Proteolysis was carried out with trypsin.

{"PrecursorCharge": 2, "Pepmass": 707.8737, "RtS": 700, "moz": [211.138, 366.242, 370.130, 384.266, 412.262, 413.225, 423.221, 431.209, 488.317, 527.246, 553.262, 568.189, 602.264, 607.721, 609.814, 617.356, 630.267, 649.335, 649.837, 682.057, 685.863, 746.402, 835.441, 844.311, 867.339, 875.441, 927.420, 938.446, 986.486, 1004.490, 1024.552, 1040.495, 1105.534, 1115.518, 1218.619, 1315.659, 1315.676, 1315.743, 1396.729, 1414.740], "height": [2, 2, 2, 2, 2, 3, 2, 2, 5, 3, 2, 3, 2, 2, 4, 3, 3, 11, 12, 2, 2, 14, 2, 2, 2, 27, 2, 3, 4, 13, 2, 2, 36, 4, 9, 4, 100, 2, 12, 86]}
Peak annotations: y(4) (488.317), y(9)(2+) (553.262), y(10)(2+) (609.814), y(5) (617.356), y(11)-H2O(2+) (649.335), y(11)-NH3(2+) (649.837), y(6) (746.402), y(7) (875.441), b(8) (927.420), y(8)-H2O (986.486), y(8) (1004.490), b(9) (1040.495), y(9) (1105.534), y(10) (1218.619), y(11) (1315.676), p (1414.740)
Proposed peptide: VPLTEEEELLSR
Confidence: confident, 99%
Not ruled out: none
Mods: none; Molecular formula: C61H103N15O23; Theoretical neutral mass: 1413.7351 Da; Precursor mass error: -1.6 ppm; Explained intensity: 83%; Bond coverage: 9 of 11; Observed mass: 1413.733 Da; Order not fixed by the main ion series: L10-R12